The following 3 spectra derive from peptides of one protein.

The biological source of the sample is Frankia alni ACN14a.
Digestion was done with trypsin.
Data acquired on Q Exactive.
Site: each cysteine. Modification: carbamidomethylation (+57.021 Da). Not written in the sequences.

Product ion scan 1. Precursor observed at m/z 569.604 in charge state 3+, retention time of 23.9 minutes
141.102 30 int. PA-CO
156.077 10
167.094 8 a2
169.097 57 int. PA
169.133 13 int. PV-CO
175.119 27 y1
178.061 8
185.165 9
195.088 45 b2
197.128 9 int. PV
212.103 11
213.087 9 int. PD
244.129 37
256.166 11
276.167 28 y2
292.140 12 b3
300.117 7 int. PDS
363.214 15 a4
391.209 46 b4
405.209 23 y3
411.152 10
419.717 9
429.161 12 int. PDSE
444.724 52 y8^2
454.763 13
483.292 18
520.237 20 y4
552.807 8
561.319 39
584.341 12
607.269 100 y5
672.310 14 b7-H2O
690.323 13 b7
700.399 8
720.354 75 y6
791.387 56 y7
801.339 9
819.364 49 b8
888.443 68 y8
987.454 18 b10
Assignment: GHPVPDSEPAISDETR (confidence 99%)

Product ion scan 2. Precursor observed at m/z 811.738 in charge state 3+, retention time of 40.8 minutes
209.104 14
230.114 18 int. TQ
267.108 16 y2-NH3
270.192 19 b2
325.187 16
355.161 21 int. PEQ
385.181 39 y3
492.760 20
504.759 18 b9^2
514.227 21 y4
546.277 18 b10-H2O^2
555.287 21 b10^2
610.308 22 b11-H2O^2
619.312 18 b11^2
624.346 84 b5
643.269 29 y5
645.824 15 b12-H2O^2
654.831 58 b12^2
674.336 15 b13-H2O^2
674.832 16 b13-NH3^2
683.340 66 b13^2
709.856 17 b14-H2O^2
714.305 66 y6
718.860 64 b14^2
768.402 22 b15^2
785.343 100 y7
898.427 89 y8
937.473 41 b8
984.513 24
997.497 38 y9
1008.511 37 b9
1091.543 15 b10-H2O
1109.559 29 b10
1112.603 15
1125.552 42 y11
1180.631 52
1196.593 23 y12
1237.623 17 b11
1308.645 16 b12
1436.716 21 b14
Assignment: RLPEQPSEATQAGAVIAAEETQH (confidence 99%)

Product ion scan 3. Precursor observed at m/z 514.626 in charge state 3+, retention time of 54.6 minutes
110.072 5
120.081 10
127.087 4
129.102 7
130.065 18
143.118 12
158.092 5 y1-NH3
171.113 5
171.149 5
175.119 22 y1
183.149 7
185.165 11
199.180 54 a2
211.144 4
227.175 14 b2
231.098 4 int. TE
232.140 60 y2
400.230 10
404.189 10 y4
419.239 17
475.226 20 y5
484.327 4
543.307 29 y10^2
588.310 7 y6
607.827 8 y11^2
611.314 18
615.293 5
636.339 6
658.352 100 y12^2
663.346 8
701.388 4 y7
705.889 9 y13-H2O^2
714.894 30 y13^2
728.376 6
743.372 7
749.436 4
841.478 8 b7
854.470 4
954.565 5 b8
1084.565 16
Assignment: LLTEIRDLLAGDGR (confidence 99%)

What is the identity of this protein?
Large-conductance mechanosensitive channel (mscL, Q0RGA4).

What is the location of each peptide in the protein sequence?
GHPVPDSEPAISDETR (112-127), LLTEIRDLLAGDGR (128-141), RLPEQPSEATQAGAVIAAEETQH (142-164).

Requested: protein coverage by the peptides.
Sequence coverage: 53/164 residues, 32%.